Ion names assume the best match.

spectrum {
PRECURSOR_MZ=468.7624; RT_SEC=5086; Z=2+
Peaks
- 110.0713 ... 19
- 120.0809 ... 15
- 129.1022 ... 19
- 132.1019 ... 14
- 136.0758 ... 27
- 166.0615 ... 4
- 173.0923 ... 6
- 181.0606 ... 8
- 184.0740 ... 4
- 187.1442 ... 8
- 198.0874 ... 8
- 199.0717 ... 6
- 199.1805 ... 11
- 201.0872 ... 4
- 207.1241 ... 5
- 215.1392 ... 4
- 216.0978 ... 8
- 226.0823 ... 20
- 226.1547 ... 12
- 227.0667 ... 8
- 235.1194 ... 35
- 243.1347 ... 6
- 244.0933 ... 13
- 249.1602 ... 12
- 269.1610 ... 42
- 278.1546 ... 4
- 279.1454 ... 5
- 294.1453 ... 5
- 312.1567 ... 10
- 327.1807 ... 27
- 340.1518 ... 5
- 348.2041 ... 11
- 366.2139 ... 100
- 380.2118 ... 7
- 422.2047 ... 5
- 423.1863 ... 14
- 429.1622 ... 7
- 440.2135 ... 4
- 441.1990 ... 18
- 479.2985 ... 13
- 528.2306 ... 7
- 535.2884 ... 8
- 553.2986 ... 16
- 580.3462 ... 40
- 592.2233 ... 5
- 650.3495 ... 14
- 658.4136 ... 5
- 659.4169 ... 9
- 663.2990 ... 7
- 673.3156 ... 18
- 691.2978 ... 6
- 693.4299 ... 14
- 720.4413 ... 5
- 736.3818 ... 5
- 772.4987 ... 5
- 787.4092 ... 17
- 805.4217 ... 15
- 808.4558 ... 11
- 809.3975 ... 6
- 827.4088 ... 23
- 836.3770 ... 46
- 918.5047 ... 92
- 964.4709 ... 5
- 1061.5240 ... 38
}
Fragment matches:
132.1019 y1+ +L
269.1610 y2+ +H
366.2139 y3+ +P
479.2985 y4+ +L
580.3462 y5+ +T
693.4299 y6+ +I
808.4558 y7+ +D
244.0933 b2+ +QD
805.4217 b7+
348.2041 y3-H2O+
226.0823 b2-H2O+
227.0667 b2-NH3+
340.1518 b3-NH3+
440.2135 b4-H2O+
441.1990 b4-NH3+
553.2986 b5-H2O+
650.3495 b6-H2O+
787.4092 b7-H2O+
216.0978 a2+
187.1442 internal IT-CO
207.1241 internal PH-CO
215.1392 internal IT
235.1194 internal PH
110.0713 immonium H
Proposed peptides:
#1 QDITLPHL (confidence 0.99)
Modifications: none
Calculated mass: 935.5076 Da
Precursor mass error: +2.8 ppm
Bond coverage: 7 of 7
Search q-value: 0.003
Protein match: FAST kinase domain-containing protein 4 (TBRG4, Q969Z0)
Residues whose order the peaks leave open: none

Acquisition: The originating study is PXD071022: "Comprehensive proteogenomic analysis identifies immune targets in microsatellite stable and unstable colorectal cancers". Sample source (organism): Homo sapiens. Conditions of this sample: material: primary tumor tissue (large intestine); clinical group: colorectal adenocarcinoma; extract: HLA class I peptides (W6/32 immunoprecipitation). No protease step here; the peptides were measured undigested. Run on Orbitrap Ascend.